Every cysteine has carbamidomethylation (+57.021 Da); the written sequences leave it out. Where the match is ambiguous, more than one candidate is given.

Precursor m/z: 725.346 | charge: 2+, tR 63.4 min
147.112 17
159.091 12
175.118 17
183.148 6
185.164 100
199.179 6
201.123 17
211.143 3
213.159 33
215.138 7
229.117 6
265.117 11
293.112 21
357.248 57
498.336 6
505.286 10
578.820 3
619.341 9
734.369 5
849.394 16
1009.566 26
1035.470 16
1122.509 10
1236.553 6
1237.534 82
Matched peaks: y1 +K (147.112) | y3 +PL (357.248) | y5 +FD (619.341) | y6 +D (734.369) | y7 +N(deam) (849.394) | y8 +W (1035.470) | y9 +S (1122.509) | y10 +N(deam) (1237.534) | b2 +IV (213.159) | a2 (185.164) | int(PL-CO) (183.148) | int(PL) (211.143) | immonium W (159.091)
Likeliest peptide: IVN(deam)SWN(deam)DFDPLK [98%]
Mods: deamidation on N3 and deamidation on N6
Formula: C67H96N14O22
Theoretical neutral mass: 1448.6824 Da
Matched intensity: 73%
Backbone bonds with an ion: 8 of 11

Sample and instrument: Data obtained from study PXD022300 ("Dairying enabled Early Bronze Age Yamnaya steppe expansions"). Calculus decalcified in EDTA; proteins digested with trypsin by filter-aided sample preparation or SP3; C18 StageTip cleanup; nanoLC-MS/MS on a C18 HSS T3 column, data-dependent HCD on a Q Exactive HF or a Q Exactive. Experimental condition: organism: Homo sapiens; material: dental calculus (ancient). Cleaved with trypsin. The mass spectrometer used for acquisition was Q Exactive HF.